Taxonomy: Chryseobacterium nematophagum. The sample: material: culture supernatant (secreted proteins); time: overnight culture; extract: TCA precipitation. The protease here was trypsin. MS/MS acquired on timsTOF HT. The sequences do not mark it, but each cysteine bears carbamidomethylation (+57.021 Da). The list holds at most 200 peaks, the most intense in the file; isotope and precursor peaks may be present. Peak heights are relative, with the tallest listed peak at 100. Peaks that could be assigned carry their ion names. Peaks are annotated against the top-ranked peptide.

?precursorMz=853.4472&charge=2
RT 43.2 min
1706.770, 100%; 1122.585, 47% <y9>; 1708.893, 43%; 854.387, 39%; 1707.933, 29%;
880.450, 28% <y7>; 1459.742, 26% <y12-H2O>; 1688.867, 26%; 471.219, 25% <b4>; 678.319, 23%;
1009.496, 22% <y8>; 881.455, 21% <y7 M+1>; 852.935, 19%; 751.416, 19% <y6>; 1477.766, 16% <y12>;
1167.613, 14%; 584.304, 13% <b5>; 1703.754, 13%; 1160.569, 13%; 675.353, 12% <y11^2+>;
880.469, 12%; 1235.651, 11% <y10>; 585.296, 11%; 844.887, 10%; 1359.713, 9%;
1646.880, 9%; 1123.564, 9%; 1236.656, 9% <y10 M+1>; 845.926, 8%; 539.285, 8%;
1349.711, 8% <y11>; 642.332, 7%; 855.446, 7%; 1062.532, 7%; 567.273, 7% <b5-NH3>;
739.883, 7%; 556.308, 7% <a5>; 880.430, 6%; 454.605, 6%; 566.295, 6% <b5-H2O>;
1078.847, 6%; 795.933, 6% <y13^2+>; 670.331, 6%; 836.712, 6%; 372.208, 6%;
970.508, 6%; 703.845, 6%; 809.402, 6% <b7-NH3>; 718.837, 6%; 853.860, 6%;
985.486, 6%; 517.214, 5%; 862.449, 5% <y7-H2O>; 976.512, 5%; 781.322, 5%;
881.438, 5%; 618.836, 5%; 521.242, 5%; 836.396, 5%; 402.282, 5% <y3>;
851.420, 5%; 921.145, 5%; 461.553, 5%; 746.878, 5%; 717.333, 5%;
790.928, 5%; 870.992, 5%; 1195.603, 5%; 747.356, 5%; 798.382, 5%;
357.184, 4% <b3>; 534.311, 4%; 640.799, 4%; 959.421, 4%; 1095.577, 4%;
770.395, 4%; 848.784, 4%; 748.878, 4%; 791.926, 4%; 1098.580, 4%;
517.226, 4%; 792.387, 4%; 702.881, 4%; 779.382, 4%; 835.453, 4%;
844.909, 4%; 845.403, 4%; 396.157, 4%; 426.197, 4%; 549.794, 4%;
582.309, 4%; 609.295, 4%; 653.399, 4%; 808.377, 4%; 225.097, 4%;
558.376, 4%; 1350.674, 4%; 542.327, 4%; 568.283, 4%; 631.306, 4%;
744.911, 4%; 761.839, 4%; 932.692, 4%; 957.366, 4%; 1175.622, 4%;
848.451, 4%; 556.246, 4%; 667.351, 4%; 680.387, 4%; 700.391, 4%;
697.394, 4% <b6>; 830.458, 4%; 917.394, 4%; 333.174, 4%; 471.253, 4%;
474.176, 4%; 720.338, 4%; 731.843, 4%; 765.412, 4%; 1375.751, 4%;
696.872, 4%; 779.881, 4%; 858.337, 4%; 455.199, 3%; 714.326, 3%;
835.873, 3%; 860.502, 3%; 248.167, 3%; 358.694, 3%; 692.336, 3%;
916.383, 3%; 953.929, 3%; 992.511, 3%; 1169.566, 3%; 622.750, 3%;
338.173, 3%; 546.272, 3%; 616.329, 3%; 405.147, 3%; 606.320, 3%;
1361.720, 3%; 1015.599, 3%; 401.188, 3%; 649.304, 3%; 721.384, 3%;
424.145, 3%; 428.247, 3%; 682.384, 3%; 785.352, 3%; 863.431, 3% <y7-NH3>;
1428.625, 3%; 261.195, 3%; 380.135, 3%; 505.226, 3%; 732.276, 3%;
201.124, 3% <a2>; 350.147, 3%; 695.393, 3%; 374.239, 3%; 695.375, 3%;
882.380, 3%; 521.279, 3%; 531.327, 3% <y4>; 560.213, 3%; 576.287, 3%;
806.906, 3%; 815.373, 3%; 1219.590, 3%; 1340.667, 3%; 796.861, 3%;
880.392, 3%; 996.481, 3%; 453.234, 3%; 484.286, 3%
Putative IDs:
#1 DLQNILEEGYEVKR (prob. 99%)
PTMs: none | Elemental formula: C74H120N20O26 | Theoretical neutral mass: 1704.8683 Da | Precursor error: +6.8 ppm | Order not shown by the fragments: G9-Y10, V12-R14